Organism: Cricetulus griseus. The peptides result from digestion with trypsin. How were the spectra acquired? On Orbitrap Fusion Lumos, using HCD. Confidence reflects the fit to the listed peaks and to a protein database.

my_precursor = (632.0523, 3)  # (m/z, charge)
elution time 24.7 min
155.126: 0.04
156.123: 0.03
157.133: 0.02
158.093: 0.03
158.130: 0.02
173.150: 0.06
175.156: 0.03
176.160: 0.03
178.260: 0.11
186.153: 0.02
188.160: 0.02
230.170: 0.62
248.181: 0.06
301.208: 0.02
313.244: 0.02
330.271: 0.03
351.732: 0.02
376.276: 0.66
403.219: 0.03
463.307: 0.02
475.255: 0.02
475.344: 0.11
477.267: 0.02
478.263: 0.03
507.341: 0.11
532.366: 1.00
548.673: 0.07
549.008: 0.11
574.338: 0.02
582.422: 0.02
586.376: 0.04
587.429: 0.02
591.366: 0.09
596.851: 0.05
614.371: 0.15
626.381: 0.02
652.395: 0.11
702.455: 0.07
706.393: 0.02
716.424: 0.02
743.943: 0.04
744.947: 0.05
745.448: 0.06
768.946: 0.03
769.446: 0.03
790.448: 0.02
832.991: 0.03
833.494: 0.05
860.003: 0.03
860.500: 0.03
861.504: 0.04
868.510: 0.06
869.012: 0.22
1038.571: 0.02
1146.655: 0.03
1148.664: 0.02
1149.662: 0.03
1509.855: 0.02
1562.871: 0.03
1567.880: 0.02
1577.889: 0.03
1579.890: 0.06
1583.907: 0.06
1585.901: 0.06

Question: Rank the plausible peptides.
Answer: (tmt)-K(tmt)DEK(tmt)DQSK(tmt)
Probability correct: 99%

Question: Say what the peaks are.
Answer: 376.276 = y1, 230.170 = intact tag, 652.395 = b5++, 591.366 = y3, 702.455 = b2, 596.851 = y6++, 574.338 = y3-NH3, 706.393 = y4, 351.732 = b2++, 716.424 = b6++, 463.307 = y2, 587.429 = b1, 626.381 = precursor-NH3+++

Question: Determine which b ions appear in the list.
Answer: b1, b2, b5 and b6.

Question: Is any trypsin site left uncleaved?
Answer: 2, located after K1 and K4.

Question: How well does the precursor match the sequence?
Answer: The computed m/z is 632.0520; the error is therefore +0.4 ppm.